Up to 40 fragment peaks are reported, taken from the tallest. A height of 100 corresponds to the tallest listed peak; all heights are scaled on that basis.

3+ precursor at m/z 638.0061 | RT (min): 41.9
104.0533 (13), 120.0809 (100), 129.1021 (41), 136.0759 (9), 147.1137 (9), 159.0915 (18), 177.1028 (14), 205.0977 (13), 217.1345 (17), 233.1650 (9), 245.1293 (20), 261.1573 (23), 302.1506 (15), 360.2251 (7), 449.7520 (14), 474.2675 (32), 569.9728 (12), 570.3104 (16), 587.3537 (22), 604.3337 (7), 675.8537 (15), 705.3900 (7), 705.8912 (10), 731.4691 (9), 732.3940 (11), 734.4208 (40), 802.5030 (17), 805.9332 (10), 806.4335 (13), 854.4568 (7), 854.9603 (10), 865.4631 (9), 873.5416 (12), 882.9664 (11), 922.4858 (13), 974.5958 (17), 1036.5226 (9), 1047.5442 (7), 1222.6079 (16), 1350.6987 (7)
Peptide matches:
* FGPFIKWNGMFINVNK (confident)
Formula: C93H134N22O20S; Calculated monoisotopic mass: 1910.9865 Da; Explained intensity: 83%; Cleavages seen: 15 of 15
Peaks accounted for:
104.0533 13 imm. M
120.0809 100 imm. F
129.1021 41 y1-H2O
136.0759 9 unknown
147.1137 9 y1
159.0915 18 imm. W
177.1028 14 a2
205.0977 13 b2
217.1345 17 int(PF-CO)
233.1650 9 unknown
245.1293 20 int(PF)
261.1573 23 y2
302.1506 15 b3
360.2251 7 y3
449.7520 14 unknown
474.2675 32 y4
569.9728 12 y14+++
570.3104 16 y14+++ iso1
587.3537 22 y5
604.3337 7 unknown
675.8537 15 y11++
705.3900 7 unknown
705.8912 10 unknown
731.4691 9 unknown
732.3940 11 y12++
734.4208 40 y6
802.5030 17 unknown
805.9332 10 y13++
806.4335 13 y13++ iso1
854.4568 7 y14++
854.9603 10 y14++ iso1
865.4631 9 y7
873.5416 12 unknown
882.9664 11 y15++
922.4858 13 y8
974.5958 17 unknown
1036.5226 9 y9
1047.5442 7 b9
1222.6079 16 y10
1350.6987 7 y11

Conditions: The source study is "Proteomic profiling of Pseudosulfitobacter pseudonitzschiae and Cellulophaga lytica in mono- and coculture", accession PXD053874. The study covers Cellulophaga lytica and Pseudosulfitobacter pseudonitzschiae. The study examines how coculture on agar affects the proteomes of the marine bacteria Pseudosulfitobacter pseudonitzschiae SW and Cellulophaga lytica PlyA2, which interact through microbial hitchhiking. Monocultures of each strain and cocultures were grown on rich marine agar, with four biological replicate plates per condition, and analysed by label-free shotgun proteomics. Recorded for this sample: material: cells from agar colonies; medium: RMAR agar (1.2% agar). The digesting enzyme was trypsin. Measured on Orbitrap Exploris 480 (HCD).